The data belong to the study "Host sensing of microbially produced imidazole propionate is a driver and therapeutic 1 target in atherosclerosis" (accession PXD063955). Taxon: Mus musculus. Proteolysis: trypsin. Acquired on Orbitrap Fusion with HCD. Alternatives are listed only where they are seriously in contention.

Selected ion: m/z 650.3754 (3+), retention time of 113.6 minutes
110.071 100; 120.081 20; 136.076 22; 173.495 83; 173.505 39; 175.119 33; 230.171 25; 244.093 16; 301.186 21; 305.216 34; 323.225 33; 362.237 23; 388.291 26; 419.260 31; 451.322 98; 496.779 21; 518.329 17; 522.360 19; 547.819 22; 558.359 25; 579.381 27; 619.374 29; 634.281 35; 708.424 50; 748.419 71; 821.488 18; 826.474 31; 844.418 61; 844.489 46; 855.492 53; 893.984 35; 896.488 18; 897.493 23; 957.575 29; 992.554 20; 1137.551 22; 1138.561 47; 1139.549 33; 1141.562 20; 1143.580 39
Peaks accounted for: 110.071 imm H, 120.081 imm F, 305.216 whole tag, 362.237 b1, 451.322 y1, 496.779 y5²⁺, 547.819 b8²⁺, 558.359 b3, 579.381 y2, 708.424 y3, 826.474 b6-H2O, 844.489 b6, 855.492 y4, 957.575 b7, 992.554 y5
Candidate sequences:
1. (tmtpro)-GPVQGTIHFEQK(tmtpro) (confidence 99%)
Formula: C76[13C]14H143N19[15N]4O24; Calculated mass: 1948.1027 Da; Explained intensity: 42%; Bonds covered: 8 of 11; Organism: Mus musculus; Cleavage: one end was not made by the enzyme; Order not fixed by the main ion series: P2-V3, Q4-T6